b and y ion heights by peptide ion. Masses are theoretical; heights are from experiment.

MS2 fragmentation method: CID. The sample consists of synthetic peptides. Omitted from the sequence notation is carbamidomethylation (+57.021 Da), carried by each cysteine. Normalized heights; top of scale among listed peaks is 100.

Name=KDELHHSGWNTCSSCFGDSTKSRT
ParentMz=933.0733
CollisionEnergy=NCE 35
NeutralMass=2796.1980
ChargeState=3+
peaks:
296.674 1 = y5++
340.190 3 = y6++
363.199 10 = y3
373.172 7 = b3
380.690 3 = b6++
397.704 1 = y7++
426.215 3 = y8++
486.256 10 = b4
491.294 9 = y4
499.749 3 = y9++
545.757 4 = b9++
579.764 12 = y10++
592.341 10 = y5
602.778 12 = b10++
623.315 35 = b5
653.302 14 = b11++
666.796 10 = y12++
679.373 52 = y6
733.318 12 = b12++
746.811 12 = y13++
760.374 23 = b6
776.833 17 = b13++
794.400 17 = y7
797.335 16 = y14++
820.350 9 = b14++
847.406 26 = b7
851.422 64 = y8
854.357 14 = y15++
900.365 84 = b15++
904.427 19 = b8
947.396 6 = y16++
973.899 12 = b16++
975.907 29 = y17++
998.490 23 = y9
1019.423 57 = y18++
1059.923 55 = b18++
1087.953 100 = y19++
1090.506 16 = b9
1103.439 12 = b19++
1156.482 35 = y20++
1158.521 16 = y10
1204.549 9 = b10
1213.024 26 = y21++
1218.011 13 = b21++
1245.553 9 = y11
1261.527 4 = b22++
1305.597 1 = b11
1332.585 17 = y12
1335.059 4 = y23++
1593.663 9 = y14

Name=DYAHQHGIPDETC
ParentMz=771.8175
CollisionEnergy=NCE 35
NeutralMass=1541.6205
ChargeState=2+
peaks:
280.096 3 = y2
487.194 2 = b4
524.166 1 = y4
567.752 2 = b10++
597.254 3 = y10++
615.252 3 = b5
621.218 84 = y5
632.772 7 = y11++
682.797 10 = b12++
714.304 9 = y12++
734.303 2 = y6
752.311 6 = b6
791.324 3 = y7
809.333 4 = b7
922.417 100 = b8
928.383 2 = y8
1019.469 2 = b9
1134.496 6 = b10
1263.539 7 = b11
1264.537 4 = y11
1364.587 2 = b12

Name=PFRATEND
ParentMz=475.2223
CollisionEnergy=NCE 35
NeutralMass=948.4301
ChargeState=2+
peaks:
245.128 6 = b2
248.088 18 = y2
287.161 3 = b5++
351.682 12 = b6++
377.130 6 = y3
401.230 19 = b3
408.704 100 = b7++
426.696 4 = y7++
549.215 2 = y5
573.314 16 = b5
702.357 44 = b6
705.316 15 = y6
816.400 9 = b7
852.385 9 = y7

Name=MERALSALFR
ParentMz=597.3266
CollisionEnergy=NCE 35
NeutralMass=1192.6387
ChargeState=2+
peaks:
175.119 8 = y1
261.090 9 = b2
301.160 2 = b5++
322.187 8 = y2
353.716 1 = y6++
380.195 2 = b7++
389.235 3 = y7++
417.191 17 = b3
435.271 7 = y3
436.737 3 = b8++
467.285 100 = y8++
488.229 7 = b4
506.309 14 = y4
510.271 3 = b9++
531.806 9 = y9++
593.341 8 = y5
601.313 2 = b5
688.345 6 = b6
706.425 30 = y6
759.382 24 = b7
777.462 63 = y7
872.466 49 = b8
933.563 3 = y8
1019.534 40 = b9

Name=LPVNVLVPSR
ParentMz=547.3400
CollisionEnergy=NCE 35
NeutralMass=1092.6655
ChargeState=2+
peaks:
175.119 3 = y1
211.144 8 = b2
262.151 1 = y2
310.213 8 = b3
359.204 64 = y3
424.255 9 = b4
442.272 2 = y8++
458.272 50 = y4
490.798 64 = y9++
523.324 35 = b5
571.356 100 = y5
636.408 18 = b6
670.425 25 = y6
735.476 22 = b7
784.468 52 = y7
883.536 25 = y8
980.589 4 = y9

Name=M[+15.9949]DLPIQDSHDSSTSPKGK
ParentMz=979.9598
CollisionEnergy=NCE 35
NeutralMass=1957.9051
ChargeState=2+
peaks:
376.154 8 = b3
429.282 7 = y4
516.314 5 = y5
586.291 2 = b5
687.318 3 = y13++
704.394 5 = y7
765.822 3 = b14++
791.426 23 = y8
792.387 40 = y15++
829.376 8 = b7
848.929 100 = y16++
878.396 3 = b16++
906.453 15 = y9
916.408 27 = b8
1043.512 5 = y10
1053.467 5 = b9
1130.544 25 = y11
1168.494 15 = b10
1245.571 10 = y12
1255.526 3 = b11
1373.629 7 = y13
1443.606 2 = b13
1486.713 3 = y14
1530.638 7 = b14
1583.766 15 = y15

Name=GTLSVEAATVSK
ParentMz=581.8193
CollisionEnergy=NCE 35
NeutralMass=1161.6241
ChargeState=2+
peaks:
234.145 14 = y2
272.160 1 = b3
333.213 14 = y3
359.193 13 = b4
434.261 58 = y4
458.261 26 = b5
502.785 36 = y10++
505.298 25 = y5
553.309 7 = y11++
576.335 18 = y6
658.341 11 = b7
705.378 100 = y7
729.378 28 = b8
804.446 33 = y8
830.425 8 = b9
891.478 46 = y9
929.494 7 = b10
1004.562 10 = y10
1016.526 9 = b11

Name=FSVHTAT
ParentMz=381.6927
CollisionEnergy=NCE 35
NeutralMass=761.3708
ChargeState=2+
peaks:
120.066 67 = y1
191.103 4 = y2
215.108 1 = y4++
235.108 41 = b2
236.121 4 = b4++
286.645 3 = b5++
292.150 7 = y3
308.158 33 = y6++
322.164 27 = b6++
334.176 2 = b3
429.209 18 = y4
471.235 21 = b4
528.278 68 = y5
572.283 7 = b5
615.310 44 = y6
643.320 100 = b6

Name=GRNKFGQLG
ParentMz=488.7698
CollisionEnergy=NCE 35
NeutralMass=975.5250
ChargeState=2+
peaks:
189.123 10 = y2
214.130 10 = b2
302.172 3 = b5++
317.182 3 = y3
328.173 12 = b3
330.682 12 = b6++
374.203 4 = y4
394.712 22 = b7++
451.254 100 = b8++
456.268 42 = b4
460.259 12 = y8++
521.272 6 = y5
603.336 27 = b5
649.367 4 = y6
660.358 22 = b6
763.410 12 = y7
788.416 19 = b7

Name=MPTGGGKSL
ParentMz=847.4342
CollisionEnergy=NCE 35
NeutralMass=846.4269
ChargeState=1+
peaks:
330.148 4 = b3
347.229 3 = y3
387.170 5 = b4
404.250 3 = y4
444.191 3 = b5
461.272 3 = y5
501.213 13 = b6
518.293 22 = y6
619.341 23 = y7
629.308 100 = b7
716.394 39 = y8

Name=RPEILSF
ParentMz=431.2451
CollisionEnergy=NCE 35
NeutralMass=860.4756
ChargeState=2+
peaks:
166.086 50 = y1
253.118 85 = y2
254.161 15 = b2
305.190 2 = b5++
348.706 15 = b6++
366.202 19 = y3
383.204 3 = b3
479.286 1 = y4
496.288 27 = b4
608.329 5 = y5
609.372 100 = b5
696.404 92 = b6

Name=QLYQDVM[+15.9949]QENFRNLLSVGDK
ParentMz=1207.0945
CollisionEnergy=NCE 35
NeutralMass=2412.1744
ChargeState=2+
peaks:
505.262 44 = y5
618.346 22 = y6
845.473 11 = y8
883.449 100 = y15++
1001.574 22 = y9
1086.523 33 = y18++
1134.042 22 = b19++
1148.642 11 = y10
1262.685 33 = y11
1391.728 11 = y12
1666.822 11 = y14
1765.890 22 = y15
1908.927 11 = b15

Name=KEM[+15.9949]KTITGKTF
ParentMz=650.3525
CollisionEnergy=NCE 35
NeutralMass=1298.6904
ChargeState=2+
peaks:
267.134 5 = y2
395.229 4 = y3
405.180 3 = b3
452.250 5 = y4
517.289 100 = b9++
533.275 5 = b4
553.298 14 = y5
567.813 19 = b10++
586.305 16 = y10++
634.323 23 = b5
747.407 7 = b6
767.430 4 = y7
848.455 5 = b7
895.525 5 = y8
905.476 4 = b8
1033.571 7 = b9
1042.560 5 = y9
1171.603 4 = y10

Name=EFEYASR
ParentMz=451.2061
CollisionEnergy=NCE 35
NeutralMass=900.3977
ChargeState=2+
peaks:
175.119 2 = y1
248.629 40 = y4++
262.151 7 = y2
277.118 57 = b2
333.188 12 = y3
386.685 10 = y6++
406.161 19 = b3
496.251 27 = y4
569.224 12 = b4
625.294 100 = y5
640.261 3 = b5
772.362 1 = y6